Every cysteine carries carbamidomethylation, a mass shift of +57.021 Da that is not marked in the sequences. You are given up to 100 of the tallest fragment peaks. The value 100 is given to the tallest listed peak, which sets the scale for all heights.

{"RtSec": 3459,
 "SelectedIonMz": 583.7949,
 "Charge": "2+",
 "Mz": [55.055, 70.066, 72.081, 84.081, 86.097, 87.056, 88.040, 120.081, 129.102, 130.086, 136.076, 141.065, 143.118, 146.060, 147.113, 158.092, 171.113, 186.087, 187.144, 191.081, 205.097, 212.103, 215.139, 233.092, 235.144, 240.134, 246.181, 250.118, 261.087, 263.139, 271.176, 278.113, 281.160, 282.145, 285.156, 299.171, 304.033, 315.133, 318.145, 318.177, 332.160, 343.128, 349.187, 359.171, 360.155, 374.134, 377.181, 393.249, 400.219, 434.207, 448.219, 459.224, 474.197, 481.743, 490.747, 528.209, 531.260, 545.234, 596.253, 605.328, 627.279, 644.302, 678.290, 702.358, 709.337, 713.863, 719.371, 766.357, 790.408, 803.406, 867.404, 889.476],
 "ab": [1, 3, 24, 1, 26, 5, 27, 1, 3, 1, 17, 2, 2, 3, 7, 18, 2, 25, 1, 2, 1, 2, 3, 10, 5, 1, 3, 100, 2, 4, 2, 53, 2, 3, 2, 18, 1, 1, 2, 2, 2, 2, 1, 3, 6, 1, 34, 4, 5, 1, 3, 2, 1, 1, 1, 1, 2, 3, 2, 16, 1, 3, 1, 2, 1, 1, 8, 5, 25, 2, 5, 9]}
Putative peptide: NYVANPDFVK, 99%
Mods: none | Error: -1.3 ppm | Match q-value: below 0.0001 | From protein: Xenobiotic reductase (CNAG_01112, J9VR03) | Species: Cryptococcus neoformans | Precursor neutral mass: 1165.575 Da
Fragment matches: 250.12 -> a(2), 278.11 -> b(2), 377.18 -> b(3), 88.04 -> Imm-D, 790.41 -> y(7), 72.08 -> Imm-V, 136.08 -> Imm-Y, 605.33 -> y(5), 889.48 -> y(8), 719.37 -> y(6), 147.11 -> y(1), 360.16 -> b(3)-NH3, 235.14 -> internal-YV-CO, 87.06 -> a(1), 393.25 -> y(3), 263.14 -> internal-YV, 448.22 -> b(4), 129.10 -> y(1)-H2O, 359.17 -> b(3)-H2O, 70.07 -> Imm-P, 246.18 -> y(2), 545.23 -> b(5)-NH3, 212.10 -> internal-NP, 261.09 -> b(2)-NH3, 459.22 -> internal-PDFV, 285.16 -> internal-VAN, 171.11 -> internal-VA, 143.12 -> internal-VA-CO, 130.09 -> y(1)-NH3, 474.20 -> internal-NPDF, 120.08 -> Imm-F, 349.19 -> a(3), 84.08 -> Imm-K-NH3
Probably mixed in: NALTGLM[Oxidation]MGGGK, 2+, precursor 583.29. Ions: 186.09 -> b(2), 299.17 -> b(3), 318.18 -> y(4), 400.22 -> b(4), 596.25 -> y(6), 709.34 -> y(7), 766.36 -> y(8), 867.40 -> y(9)

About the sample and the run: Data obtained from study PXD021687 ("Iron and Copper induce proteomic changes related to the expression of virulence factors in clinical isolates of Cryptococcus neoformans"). Origin (species): Cryptococcus neoformans VNI. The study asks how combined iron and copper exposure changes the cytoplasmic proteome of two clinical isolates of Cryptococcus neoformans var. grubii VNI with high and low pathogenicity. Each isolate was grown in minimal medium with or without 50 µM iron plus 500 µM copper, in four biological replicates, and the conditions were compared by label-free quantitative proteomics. The proteins underwent trypsin digestion. Measurements were performed with Q Exactive HF as the instrument.